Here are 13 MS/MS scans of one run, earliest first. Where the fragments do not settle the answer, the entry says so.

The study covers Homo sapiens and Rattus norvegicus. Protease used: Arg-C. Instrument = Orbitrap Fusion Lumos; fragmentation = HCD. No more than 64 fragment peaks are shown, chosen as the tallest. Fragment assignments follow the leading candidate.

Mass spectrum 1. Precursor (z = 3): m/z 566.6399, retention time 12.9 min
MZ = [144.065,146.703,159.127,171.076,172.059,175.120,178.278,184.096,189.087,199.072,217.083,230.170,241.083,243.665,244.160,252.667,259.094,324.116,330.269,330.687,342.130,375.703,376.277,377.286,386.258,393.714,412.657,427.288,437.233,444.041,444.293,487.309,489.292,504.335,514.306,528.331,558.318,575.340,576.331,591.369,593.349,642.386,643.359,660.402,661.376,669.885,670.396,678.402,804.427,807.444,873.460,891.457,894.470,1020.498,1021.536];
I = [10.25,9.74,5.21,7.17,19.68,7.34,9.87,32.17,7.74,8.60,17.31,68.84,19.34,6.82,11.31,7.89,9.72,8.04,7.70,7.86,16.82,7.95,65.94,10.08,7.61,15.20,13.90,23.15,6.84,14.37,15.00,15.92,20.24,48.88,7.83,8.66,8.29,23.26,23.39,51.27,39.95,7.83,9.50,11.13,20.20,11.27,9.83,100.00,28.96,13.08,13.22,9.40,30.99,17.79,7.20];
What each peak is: y1 = 376.277, y2 = 504.335, y2^2 = 252.667, y3 = 591.369, y4 = 678.402, y5 = 807.444, y6 = 894.470, b3 = 489.292, b5 = 804.427, b6 = 891.457, b7 = 1020.498, y2-NH3 = 487.309, y2-NH3^2 = 244.160, y4-NH3 = 661.376, b4-H2O = 558.318, b5-H2O^2 = 393.714, b6-H2O = 873.460, b6-H2O^2 = 437.233, internal ST-H2O = 171.076, internal ST = 189.087, internal SE-H2O = 199.072, internal SE = 217.083, cleaved tag = 230.170
ID: [TMT6plex]-ASTSK[Succinyl]SESSQK[TMT6plex] (0.90)

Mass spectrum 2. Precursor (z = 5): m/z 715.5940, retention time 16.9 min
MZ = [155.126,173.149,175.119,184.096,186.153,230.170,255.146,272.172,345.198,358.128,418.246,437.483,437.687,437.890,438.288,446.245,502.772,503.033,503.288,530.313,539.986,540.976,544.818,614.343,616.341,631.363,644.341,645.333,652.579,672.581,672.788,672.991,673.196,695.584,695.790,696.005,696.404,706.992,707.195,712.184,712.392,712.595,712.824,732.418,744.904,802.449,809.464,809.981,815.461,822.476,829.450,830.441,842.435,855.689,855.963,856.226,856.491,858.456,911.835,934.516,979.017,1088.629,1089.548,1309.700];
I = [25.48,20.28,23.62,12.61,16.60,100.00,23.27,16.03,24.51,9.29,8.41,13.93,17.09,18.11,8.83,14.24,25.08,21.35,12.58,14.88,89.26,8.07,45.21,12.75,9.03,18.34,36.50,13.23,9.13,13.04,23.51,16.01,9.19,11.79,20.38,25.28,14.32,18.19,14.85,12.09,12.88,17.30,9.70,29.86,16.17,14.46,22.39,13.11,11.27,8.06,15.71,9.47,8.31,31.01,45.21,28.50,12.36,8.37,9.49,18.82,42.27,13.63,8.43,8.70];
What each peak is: y1 = 175.119, y2 = 272.172, y6 = 644.341, y8 = 1088.629, y8^2 = 544.818, y11^2 = 809.464, y11^3 = 539.986, b1 = 345.198, b2 = 446.245, b4 = 614.343, b5 = 842.435, b13^2 = 979.017, b16^3 = 829.450, b17^3 = 858.456, y2-NH3 = 255.146, a2 = 418.246, parent-NH3^5 = 712.184, internal N[Deamidated]GK[TMT6plex] = 530.313, cleaved tag = 230.170
ID: [TMT6plex]-DTPAK[Succinyl]NAQK[TMT6plex]SNQN[Deamidated]GK[TMT6plex]DSK[TMT6plex]PSSTPR (0.30)

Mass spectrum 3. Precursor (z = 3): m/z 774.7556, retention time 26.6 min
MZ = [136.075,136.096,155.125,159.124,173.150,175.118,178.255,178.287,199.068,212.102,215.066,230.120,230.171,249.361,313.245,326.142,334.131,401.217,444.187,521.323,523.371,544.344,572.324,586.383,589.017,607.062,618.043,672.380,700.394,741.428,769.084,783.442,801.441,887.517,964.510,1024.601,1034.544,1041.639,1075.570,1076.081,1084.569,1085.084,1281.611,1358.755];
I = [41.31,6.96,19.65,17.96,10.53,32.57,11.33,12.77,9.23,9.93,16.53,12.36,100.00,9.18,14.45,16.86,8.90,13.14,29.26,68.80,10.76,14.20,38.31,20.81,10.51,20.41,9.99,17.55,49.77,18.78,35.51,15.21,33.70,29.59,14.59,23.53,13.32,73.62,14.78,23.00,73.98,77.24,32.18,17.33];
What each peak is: y1 = 175.118, y7 = 1041.639, y7^2 = 521.323, y10 = 1358.755, b2 = 572.324, b3 = 700.394, b4 = 801.441, b4^2 = 401.217, b5 = 964.510, b8 = 1281.611, y3-NH3 = 586.383, y7-NH3 = 1024.601, a3 = 672.380, parent-NH3^3 = 769.084, internal PN = 212.102, Imm-Y = 136.075, cleaved tag = 230.171
ID: [TMT6plex]-NK[Succinyl]QTYSTEPNNLK[TMT6plex]AR (0.40)

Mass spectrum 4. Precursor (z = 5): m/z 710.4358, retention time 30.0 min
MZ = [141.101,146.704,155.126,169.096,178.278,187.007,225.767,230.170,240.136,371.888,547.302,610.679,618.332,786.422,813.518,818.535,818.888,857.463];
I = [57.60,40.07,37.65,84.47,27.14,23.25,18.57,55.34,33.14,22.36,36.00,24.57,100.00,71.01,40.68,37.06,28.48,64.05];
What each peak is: b3 = 547.302, b4 = 618.332, b6 = 786.422, b7 = 857.463, internal APA = 240.136, cleaved tag = 230.170
ID: [TMT6plex]-SETAPAAPAAPAPAEK[TMT6plex]TPIK[TMT6plex]K[TMT6plex]K[TMT6plex]AR at M+1 (0.60)

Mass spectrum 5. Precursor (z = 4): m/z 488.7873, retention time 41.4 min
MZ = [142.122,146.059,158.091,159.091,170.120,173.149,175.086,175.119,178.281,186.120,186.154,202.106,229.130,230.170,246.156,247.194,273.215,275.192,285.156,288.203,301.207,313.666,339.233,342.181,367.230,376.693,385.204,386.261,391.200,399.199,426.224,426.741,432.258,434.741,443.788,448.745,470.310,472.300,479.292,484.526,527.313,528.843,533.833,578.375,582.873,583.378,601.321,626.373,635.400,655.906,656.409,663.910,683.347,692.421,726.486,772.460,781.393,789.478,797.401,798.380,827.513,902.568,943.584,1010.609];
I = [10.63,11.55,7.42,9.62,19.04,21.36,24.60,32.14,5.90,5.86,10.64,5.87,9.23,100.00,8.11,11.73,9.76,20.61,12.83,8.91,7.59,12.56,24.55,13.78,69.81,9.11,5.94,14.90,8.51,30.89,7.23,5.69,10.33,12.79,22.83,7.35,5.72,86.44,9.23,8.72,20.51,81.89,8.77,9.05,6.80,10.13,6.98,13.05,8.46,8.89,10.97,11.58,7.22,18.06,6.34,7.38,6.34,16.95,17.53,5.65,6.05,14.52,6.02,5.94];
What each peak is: y1 = 175.119, y2 = 246.156, y4 = 432.258, y6^2 = 443.788, y7 = 943.584, y7^2 = 472.300, y8^2 = 528.843, y9^2 = 578.375, y10^2 = 635.400, y11^2 = 663.910, y12^2 = 692.421, b1 = 367.230, b2^2 = 285.156, b3^2 = 313.666, b4 = 683.347, b4^2 = 342.181, b5 = 797.401, b5^2 = 399.199, y1-NH3 = 158.091, y2-NH3 = 229.130, y5-H2O^2 = 386.261, a1 = 339.233, parent-NH3^4 = 484.526, Imm-W = 159.091, cleaved tag = 230.170
ID: [TMT6plex]-HW[Oxidation]GGNVLGPK[TMT6plex]SVAR (0.90)

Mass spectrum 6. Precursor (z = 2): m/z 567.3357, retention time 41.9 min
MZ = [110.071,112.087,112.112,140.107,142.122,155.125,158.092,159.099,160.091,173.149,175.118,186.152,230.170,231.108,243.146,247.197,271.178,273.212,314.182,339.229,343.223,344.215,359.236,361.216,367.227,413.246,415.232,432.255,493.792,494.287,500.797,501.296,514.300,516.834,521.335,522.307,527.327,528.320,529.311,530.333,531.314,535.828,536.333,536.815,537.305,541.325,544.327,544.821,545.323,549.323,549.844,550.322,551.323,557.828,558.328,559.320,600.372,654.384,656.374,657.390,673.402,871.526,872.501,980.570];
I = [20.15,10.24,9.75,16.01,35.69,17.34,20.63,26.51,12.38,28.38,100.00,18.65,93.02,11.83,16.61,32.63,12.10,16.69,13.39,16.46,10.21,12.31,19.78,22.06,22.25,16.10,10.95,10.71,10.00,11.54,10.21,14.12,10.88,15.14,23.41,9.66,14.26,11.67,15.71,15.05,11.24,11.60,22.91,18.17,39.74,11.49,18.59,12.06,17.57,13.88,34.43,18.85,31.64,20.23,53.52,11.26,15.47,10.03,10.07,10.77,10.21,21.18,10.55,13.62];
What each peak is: y1 = 175.118, b1 = 361.216, b2 = 432.255, b3 = 531.314, y1-NH3 = 158.092, y4-NH3 = 413.246, parent-H2O^2 = 557.828, parent-NH3^2 = 558.328, Imm-R-NH3 = 112.087, cleaved tag = 230.170
ID: [TMT6plex]-MAVTALAAR at M+1 (0.50)

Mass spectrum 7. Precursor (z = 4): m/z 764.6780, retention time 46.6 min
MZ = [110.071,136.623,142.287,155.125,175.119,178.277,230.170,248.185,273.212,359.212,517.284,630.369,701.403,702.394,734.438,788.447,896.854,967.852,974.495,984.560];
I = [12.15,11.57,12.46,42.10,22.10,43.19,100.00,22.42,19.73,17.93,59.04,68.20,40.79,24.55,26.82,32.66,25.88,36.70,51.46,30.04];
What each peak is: y1 = 175.119, y8^2 = 734.438, y12^2 = 984.560, b1 = 359.212, b3 = 517.284, b4 = 630.369, b5 = 701.403, b6 = 788.447, b8 = 974.495, Imm-H = 110.071, cleaved tag = 230.170
ID: [TMT6plex]-ESALASADLEEEIHQK[TMT6plex]QGQK[TMT6plex]R at M+1 (0.90)

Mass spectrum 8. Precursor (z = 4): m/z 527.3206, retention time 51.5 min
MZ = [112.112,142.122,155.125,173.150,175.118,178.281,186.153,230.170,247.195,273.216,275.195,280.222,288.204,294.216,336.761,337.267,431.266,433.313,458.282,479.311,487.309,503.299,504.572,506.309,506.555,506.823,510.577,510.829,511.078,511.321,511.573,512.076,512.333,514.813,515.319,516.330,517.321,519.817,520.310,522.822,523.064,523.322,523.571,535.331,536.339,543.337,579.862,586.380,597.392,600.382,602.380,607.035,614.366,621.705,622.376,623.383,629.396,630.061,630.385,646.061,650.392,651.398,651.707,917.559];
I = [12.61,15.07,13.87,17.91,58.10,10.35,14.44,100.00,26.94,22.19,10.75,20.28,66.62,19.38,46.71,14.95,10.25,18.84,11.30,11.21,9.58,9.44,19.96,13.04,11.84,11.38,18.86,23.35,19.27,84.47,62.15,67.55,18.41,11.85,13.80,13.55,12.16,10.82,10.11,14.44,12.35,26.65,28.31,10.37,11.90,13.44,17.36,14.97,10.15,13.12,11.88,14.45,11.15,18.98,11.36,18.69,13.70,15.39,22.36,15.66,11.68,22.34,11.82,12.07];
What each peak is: nothing assigned
ID: not identified

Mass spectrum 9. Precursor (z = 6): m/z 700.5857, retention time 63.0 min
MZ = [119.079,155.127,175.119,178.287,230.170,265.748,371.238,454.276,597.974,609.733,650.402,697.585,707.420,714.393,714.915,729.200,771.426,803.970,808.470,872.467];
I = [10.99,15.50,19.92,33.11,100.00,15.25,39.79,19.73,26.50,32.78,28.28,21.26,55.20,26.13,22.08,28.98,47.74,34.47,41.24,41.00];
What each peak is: y1 = 175.119, y3 = 371.238, y6 = 714.393, y7 = 771.426, y8 = 872.467, y4-CH4SO = 454.276, y7-CH4SO = 707.420, y8-CH4SO = 808.470, parent-NH3^6 = 697.585, cleaved tag = 230.170
ID: [TMT6plex]-K[TMT6plex]PSAPK[TMT6plex]K[TMT6plex]GDSSAEELK[TMT6plex]LATQLTGPVM[Oxidation]PVR at M+1 (0.60)

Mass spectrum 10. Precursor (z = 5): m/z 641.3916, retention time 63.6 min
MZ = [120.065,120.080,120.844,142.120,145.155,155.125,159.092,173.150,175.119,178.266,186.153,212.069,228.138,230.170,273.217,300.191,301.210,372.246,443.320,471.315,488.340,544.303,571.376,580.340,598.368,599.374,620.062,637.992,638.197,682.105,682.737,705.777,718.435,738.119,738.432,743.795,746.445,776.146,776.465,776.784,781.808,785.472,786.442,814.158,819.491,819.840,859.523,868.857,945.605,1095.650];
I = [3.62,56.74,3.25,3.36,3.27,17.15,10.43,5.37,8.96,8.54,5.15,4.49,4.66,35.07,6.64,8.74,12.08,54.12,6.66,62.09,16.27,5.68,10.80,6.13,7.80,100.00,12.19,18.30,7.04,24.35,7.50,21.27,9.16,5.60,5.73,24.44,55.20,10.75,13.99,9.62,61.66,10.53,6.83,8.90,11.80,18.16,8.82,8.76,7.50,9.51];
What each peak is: y1 = 175.119, y10^3 = 620.062, y11^3 = 682.105, y12^3 = 705.777, y13^3 = 743.795, y14^3 = 781.808, y15^3 = 819.491, b1 = 301.210, b2 = 372.246, b3 = 471.315, b4 = 599.374, b5 = 746.445, b6 = 859.523, a1 = 273.217, a3 = 443.320, a4 = 571.376, internal VQ = 228.138, Imm-F = 120.080, Imm-W = 159.092, cleaved tag = 230.170
ID: [TMT6plex]-AAVQFLNNAWGIQK[TMT6plex]K[TMT6plex]QNAK[TMT6plex]R at M+1 (0.98)

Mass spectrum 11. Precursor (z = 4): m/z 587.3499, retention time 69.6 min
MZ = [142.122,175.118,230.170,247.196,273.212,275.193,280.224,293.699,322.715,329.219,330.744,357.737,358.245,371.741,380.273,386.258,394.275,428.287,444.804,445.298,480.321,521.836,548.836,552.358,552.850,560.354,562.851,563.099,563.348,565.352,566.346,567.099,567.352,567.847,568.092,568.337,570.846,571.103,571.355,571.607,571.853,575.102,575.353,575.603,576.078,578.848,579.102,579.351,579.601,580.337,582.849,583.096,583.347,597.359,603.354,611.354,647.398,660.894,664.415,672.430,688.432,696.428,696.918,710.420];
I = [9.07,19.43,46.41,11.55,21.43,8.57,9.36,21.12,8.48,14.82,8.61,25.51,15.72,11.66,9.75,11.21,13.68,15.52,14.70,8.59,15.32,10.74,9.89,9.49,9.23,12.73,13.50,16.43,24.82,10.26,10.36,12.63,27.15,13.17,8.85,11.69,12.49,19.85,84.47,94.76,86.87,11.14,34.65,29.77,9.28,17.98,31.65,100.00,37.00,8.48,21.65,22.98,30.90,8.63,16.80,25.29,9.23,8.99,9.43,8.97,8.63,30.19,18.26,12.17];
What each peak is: nothing assigned
ID: unassigned

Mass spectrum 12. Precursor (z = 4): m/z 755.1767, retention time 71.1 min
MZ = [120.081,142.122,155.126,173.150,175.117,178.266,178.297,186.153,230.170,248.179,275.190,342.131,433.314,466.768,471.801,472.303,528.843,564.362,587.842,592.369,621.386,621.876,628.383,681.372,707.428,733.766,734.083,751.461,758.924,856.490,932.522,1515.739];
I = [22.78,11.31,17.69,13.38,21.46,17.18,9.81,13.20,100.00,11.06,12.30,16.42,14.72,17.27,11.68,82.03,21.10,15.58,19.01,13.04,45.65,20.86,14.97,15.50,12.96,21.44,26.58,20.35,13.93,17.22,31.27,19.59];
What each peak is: y1 = 175.117, y6 = 932.522, y6^2 = 466.768, b4^2 = 472.303, b5^2 = 528.843, b6^2 = 564.362, b8^2 = 621.386, b10^2 = 751.461, internal PED = 342.131, Imm-F = 120.081, cleaved tag = 230.170
ID: [+229.1629]-K[+229.1629]LQDLAGGIFPEDEIPEK[+229.1629]ACR at M+1 (0.90)

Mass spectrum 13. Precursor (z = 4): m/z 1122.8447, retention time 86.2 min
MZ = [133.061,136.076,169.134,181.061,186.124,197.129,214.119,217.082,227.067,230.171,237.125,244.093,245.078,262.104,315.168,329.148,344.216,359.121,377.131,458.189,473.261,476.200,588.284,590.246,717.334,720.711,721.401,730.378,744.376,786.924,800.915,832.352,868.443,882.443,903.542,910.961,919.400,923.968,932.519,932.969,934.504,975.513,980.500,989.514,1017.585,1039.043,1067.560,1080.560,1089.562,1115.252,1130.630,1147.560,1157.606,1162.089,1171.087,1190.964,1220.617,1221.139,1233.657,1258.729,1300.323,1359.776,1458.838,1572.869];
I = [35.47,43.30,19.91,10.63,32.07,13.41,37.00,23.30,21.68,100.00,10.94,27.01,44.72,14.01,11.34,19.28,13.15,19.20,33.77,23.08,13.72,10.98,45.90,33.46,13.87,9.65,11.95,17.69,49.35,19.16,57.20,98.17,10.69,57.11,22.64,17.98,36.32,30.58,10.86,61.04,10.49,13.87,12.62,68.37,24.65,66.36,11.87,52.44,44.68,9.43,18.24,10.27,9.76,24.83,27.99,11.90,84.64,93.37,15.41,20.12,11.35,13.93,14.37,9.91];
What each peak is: y1 = 133.061, y2 = 262.104, y3 = 377.131, y4 = 476.200, y5 = 590.246, b1 = 344.216, b2 = 473.261, b3 = 588.284, b4 = 717.334, b5 = 832.352, b6 = 919.400, b9^2 = 744.376, b10^2 = 800.915, b11^2 = 882.443, b12^2 = 932.969, b13^2 = 989.514, b14^2 = 1039.043, b15^2 = 1089.562, b16^2 = 1171.087, b17^2 = 1220.617, y2-H2O = 244.093, y2-NH3 = 245.078, y3-H2O = 359.121, y4-H2O = 458.189, b12-H2O^2 = 923.968, b13-H2O^2 = 980.500, b15-H2O^2 = 1080.560, b16-H2O^2 = 1162.089, internal VP-CO = 169.134, internal VN-CO = 186.124, internal VP = 197.129, internal VN = 214.119, internal TVN = 315.168, internal NVD = 329.148, Imm-Y = 136.076, cleaved tag = 230.171
ID: [TMT6plex]-NEDEDSPNK[TMT6plex]LYTLVTYVPVTTFK[TMT6plex]NLQTVNVDEN at M+1 (0.98)